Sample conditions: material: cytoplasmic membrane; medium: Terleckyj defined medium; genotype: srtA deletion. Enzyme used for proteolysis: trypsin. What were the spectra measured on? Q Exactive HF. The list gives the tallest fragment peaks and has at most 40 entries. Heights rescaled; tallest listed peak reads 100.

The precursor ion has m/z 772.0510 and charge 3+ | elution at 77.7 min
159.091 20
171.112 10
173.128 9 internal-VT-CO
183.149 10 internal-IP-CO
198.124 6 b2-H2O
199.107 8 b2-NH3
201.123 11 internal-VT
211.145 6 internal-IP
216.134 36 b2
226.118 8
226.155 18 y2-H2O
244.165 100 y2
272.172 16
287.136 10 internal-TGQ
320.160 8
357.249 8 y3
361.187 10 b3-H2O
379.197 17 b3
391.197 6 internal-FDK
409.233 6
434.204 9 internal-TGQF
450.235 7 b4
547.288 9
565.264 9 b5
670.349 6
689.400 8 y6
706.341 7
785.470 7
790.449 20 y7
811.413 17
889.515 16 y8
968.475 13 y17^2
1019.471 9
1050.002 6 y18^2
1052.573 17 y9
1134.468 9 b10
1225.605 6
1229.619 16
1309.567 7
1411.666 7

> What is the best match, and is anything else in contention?
SKYADGSYFDKYVTGQFIPK (0.99)

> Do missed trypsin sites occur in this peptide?
2 in total, after K2 and K11.